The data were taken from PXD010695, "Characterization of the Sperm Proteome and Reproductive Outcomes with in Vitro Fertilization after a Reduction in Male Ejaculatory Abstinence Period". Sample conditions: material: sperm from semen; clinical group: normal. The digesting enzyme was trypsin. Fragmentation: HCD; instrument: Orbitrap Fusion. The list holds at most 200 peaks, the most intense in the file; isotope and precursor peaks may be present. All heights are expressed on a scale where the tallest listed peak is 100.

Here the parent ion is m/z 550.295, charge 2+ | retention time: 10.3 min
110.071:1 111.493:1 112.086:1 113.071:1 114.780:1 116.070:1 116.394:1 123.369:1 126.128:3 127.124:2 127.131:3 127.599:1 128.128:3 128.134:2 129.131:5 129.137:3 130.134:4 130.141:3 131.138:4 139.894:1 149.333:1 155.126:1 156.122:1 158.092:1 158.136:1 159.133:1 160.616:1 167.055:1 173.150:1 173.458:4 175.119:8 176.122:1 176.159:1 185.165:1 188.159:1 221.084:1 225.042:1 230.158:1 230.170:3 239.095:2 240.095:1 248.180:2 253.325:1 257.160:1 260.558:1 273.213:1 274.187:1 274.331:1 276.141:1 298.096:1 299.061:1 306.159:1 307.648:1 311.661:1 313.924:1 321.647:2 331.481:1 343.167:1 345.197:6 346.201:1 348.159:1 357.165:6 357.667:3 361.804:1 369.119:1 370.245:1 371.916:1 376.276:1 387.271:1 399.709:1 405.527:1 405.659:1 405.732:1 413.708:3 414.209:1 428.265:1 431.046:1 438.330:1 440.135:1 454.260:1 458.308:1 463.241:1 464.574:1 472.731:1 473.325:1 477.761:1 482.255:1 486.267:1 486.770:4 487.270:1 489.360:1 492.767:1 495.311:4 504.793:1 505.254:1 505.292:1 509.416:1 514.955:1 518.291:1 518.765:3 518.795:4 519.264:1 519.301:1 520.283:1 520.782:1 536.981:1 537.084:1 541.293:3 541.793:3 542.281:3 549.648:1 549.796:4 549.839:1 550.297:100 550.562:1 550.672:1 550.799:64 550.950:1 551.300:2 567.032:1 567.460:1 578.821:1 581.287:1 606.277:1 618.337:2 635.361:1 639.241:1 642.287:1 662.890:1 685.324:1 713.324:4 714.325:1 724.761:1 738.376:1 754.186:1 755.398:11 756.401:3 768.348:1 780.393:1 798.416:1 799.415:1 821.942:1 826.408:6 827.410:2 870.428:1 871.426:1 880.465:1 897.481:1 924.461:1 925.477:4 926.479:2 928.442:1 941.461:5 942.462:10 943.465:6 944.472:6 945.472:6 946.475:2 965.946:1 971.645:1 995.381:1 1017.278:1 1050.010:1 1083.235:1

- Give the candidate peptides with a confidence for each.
  (tmt)-DHC(cam)ALVR
Estimated confidence: fairly high
Alternatives: none

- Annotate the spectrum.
  imm(H) 110.071, imm(R-NH3) 112.086, tag reporter 126.128, tag reporter 127.124, tag reporter 127.131, tag reporter 128.128, tag reporter 128.134, tag reporter 129.131, tag reporter 129.137, tag reporter 130.134, tag reporter 130.141, tag reporter 131.138, y1-NH3 158.092, y1 175.119, y1 iso1 176.122, intact tag 230.170, y2-NH3 257.160, y2 274.187, int HC(cam) 298.096, b1 345.197, b1 iso1 346.201, b4-H2O++ 348.159, b4++ 357.165, b4++ iso1 357.667, y3-NH3 370.245, y3 387.271, b5++ 413.708, b5++ iso1 414.209, a2 454.260, y4 458.308, b6++ 463.241, b2 482.255, p-H2O++ 541.293, p-H2O++ iso1 541.793, p++ 550.297, p++ iso1 550.799, p++ iso2 551.300, y5 618.337, b3 642.287, a4 685.324, b4 713.324, b4 iso1 714.325, y6-NH3 738.376, y6 755.398, y6 iso1 756.401, a5 798.416, a5 iso1 799.415, b5 826.408, b5 iso1 827.410, a6 897.481, b6 925.477, b6 iso1 926.479

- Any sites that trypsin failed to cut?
  The peptide contains none.

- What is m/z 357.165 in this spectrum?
  The peak at m/z 357.165 belongs to b4++, i.e. the first 4 residues (DHCA), charge 2+.

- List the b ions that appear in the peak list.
  b1, b2, b3, b4, b5 and b6.